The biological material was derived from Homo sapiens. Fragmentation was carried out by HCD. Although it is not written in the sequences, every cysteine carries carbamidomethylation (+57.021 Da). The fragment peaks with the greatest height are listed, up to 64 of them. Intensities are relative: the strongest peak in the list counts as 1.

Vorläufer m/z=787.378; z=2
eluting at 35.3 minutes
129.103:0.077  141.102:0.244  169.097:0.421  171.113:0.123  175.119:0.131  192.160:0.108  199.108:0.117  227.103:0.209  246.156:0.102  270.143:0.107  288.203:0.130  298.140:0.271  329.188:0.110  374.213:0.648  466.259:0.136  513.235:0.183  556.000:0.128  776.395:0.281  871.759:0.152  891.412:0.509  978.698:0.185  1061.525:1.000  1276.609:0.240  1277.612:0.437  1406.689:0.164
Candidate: APESQGLDSSLDGAAR (confident)
Elemental formula: C63H104N20O27; Calculated monoisotopic mass: 1572.7380 Da; Cleavages seen: 8 of 15; Source protein: Transcription factor Sp6 (SP6, Q3SY56); Species: Homo sapiens
Fragment matches:
129.103:0.077 [unassigned]  141.102:0.244 [a2]  169.097:0.421 [b2]  171.113:0.123 [int(GL)]  175.119:0.131 [y1]  192.160:0.108 [unassigned]  199.108:0.117 [int(PE-CO)]  227.103:0.209 [int(PE)]  246.156:0.102 [y2]  270.143:0.107 [a3]  288.203:0.130 [unassigned]  298.140:0.271 [b3]  329.188:0.110 [unassigned]  374.213:0.648 [y4]  466.259:0.136 [unassigned]  513.235:0.183 [b5]  556.000:0.128 [unassigned]  776.395:0.281 [y8]  871.759:0.152 [unassigned]  891.412:0.509 [y9]  978.698:0.185 [unassigned]  1061.525:1.000 [y11]  1276.609:0.240 [y13]  1277.612:0.437 [unassigned]  1406.689:0.164 [unassigned]